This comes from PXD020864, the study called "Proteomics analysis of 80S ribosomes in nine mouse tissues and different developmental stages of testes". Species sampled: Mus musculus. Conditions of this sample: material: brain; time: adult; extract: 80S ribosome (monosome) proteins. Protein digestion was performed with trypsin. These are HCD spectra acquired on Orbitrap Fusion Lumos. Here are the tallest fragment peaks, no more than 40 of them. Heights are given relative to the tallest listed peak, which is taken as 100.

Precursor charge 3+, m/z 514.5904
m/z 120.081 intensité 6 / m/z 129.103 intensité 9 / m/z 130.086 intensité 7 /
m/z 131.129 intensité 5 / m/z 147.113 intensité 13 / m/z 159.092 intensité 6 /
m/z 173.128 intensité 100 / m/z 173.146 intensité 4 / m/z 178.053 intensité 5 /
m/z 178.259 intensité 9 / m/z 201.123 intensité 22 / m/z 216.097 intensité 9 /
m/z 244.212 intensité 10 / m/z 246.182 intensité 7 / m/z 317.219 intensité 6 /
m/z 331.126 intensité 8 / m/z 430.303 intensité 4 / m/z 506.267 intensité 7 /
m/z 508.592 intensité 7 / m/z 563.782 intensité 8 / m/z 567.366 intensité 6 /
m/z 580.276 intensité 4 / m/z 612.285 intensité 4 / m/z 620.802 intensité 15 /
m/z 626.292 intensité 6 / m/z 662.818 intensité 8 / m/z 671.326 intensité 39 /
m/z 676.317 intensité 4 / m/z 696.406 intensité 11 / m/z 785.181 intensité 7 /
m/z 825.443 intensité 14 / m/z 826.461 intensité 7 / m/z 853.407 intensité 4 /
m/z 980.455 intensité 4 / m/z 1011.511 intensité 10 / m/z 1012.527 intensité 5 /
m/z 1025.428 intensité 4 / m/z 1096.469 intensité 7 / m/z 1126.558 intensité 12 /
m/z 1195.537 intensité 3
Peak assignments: 173.128 -> a2, 671.326 -> y11(2+), 201.123 -> b2, 620.802 -> y10(2+), 825.443 -> y7, 147.113 -> y1, 1126.558 -> y9, 696.406 -> y6, 129.103 -> y1-H2O, 216.097 -> internal TN, 331.126 -> internal TND, 662.818 -> y11-NH3(2+), 563.782 -> y9(2+), 246.182 -> y2, 508.592 -> precursor-H2O(3+), 130.086 -> y1-NH3, 506.267 -> y8(2+), 159.092 -> immonium W, 317.219 -> y3, 567.366 -> y5, 612.285 -> y10-NH3(2+), 430.303 -> y4
First choice: SLTNDWEEHLAVK
P(correct): 0.99
Calculated monoisotopic mass: 1540.7522 Da
Matched intensity: 75%
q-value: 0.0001
Source protein: Heat shock protein HSP 90-alpha (Hsp90aa1, P07901)
Location: 316-328